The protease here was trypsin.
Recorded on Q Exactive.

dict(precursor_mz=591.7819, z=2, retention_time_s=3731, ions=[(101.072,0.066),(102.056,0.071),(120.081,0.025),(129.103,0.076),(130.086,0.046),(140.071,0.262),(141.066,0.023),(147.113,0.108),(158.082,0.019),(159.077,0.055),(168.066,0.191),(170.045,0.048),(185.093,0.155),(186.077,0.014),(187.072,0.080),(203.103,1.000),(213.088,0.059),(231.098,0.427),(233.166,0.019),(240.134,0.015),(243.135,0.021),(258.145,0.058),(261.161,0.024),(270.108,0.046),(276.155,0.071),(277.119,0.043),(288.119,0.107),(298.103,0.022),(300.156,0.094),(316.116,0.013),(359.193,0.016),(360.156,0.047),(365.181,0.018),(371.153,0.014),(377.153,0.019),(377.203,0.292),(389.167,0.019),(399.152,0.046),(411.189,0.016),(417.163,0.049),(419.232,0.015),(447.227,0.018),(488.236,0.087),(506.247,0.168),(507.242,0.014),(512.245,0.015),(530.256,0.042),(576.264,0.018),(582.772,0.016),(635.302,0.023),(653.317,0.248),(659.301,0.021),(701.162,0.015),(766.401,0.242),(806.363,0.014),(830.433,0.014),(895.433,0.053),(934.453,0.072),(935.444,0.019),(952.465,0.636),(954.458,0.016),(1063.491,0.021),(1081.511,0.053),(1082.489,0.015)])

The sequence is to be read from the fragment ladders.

Given a precursor m/z of 591.7819 and a charge of 2+, the neutral mass equals 1181.549 Da.

For the y series, read from the C-terminus and start from water plus a proton (19.018):
y1 147.113: +128.095 = K
y2 276.155: +129.042 = E
y3 377.203: +101.048 = T
y4 506.247: +129.044 = E
y5 653.317: +147.070 = F
y6 766.401: +113.084 = L/I
y7 895.433: +129.032 = E
y8 952.465: +57.032 = G
y9 1081.511: +129.046 = E
Mass difference, last y ion to MH+: 101.05 = T

b ions in order from the N-terminus, measured from a proton (1.007):
b2 231.098: +230.091 = a gap consistent with E + T, or M + V
b3 288.119: +57.021 = G
b4 417.163: +129.044 = E
b 806.363: +389.200 = an open gap
Mass difference, last b ion to MH+ minus H2O: 358.18 = an open gap

The matching sequence is TEGELFETEK, which has a calculated mass of 1181.545 Da. These steps cannot tell L from I.

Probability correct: 99%
Ion assignments:
a2: 203.103
y8: 952.465
b2: 231.098
y3: 377.203
y5: 653.317
y6: 766.401
y4: 506.247
y1: 147.113
b3: 288.119
internal GEL: 300.156
y4-H2O: 488.236
internal EG: 187.072
y1-H2O: 129.103
y8-H2O: 934.453
y2: 276.155
immonium E: 102.056
b2-H2O: 213.088
y2-H2O: 258.145
internal EG-CO: 159.077
y9: 1081.511
y7: 895.433
b4: 417.163
y1-NH3: 130.086
b3-H2O: 270.108
b4-H2O: 399.152
internal FE: 277.119
immonium F: 120.081
internal LF: 261.161
y5-H2O: 635.302
internal EGE-H2O: 298.103
b6-H2O: 659.301
internal EL: 243.135
y9-H2O: 1063.491
a4: 389.167
y8-NH3: 935.444
internal LF-CO: 233.166
internal GELF: 447.227
y3-H2O: 359.193
p-H2O^2: 582.772
b7: 806.363
internal EGE: 316.116